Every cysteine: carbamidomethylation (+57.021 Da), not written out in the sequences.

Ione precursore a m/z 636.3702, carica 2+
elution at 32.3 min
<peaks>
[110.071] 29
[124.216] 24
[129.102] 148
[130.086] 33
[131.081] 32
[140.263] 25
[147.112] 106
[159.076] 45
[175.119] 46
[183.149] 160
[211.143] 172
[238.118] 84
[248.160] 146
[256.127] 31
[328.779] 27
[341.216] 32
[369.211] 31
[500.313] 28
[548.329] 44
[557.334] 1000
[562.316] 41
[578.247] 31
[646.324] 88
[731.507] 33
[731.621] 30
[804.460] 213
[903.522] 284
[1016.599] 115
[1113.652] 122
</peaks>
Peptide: ASPLVK[GG]NSITK
Confidence in the match: very strong
Other candidates: nothing close
Modifications: a diglycine remnant of ubiquitin on K6; Monoisotopic mass: 1270.7245 Da; Mass error: +1.1 ppm; Matched intensity: 89%; Backbone bonds with an ion: 7 of 10; Order taken from the database: A1-S2, N7-I9
Annotated peaks: {"129.102": "y(1)-H2O+", "130.086": "y(1)-NH3+", "131.081": "a(2)+", "147.112": "y(1)+", "159.076": "b(2)+", "183.149": "internal PL-CO", "211.143": "internal PL", "238.118": "b(3)-H2O+", "248.160": "y(2)+", "256.127": "b(3)+", "341.216": "a(4)+", "369.211": "b(4)+", "548.329": "y(9)-H2O++", "557.334": "y(9)++", "562.316": "y(5)+", "804.460": "y(6)+", "903.522": "y(7)+", "1016.599": "y(8)+", "1113.652": "y(9)+"}

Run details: Organism(s): Mus musculus. The sample: material: macrophages; treatment: interleukin-4; extract: K-ε-GG ubiquitin remnant peptide enrichment. Protease used: trypsin. MS instrument: Q Exactive | fragmentation: HCD.